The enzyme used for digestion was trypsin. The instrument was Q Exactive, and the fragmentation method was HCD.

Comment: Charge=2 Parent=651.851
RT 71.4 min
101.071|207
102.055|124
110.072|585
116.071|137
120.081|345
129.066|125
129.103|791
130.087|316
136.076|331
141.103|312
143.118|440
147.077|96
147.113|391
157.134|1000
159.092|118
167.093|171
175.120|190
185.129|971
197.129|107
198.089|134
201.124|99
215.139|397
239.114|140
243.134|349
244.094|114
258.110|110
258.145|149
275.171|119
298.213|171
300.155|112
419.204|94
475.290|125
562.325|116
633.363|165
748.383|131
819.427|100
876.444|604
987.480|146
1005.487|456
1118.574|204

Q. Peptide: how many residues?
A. The peptide is 13 residues long.

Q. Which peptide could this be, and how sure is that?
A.
- AIIEGADASSLQK	secure

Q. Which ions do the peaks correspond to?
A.
m/z 147.113: y1 +K
m/z 275.171: y2 +Q
m/z 475.290: y4 +SL
m/z 562.325: y5 +S
m/z 633.363: y6 +A
m/z 748.383: y7 +D
m/z 819.427: y8 +A
m/z 876.444: y9 +G
m/z 1005.487: y10 +E
m/z 1118.574: y11 +I
m/z 185.129: b2 +AI
m/z 298.213: b3 +I
m/z 129.103: y1-H2O
m/z 130.087: y1-NH3
m/z 258.145: y2-NH3
m/z 987.480: y10-H2O
m/z 157.134: a2
m/z 129.066: int(GA)
m/z 201.124: int(SL)
m/z 215.139: int(IE-CO)
m/z 243.134: int(IE)
m/z 244.094: int(GAD)
m/z 258.110: int(EGA)
m/z 300.155: int(IEG)
m/z 101.071: imm Q
m/z 102.055: imm E

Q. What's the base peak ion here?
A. The m/z 157.134 peak is a2, meaning the first 2 residues (AI), charge 1+, minus CO.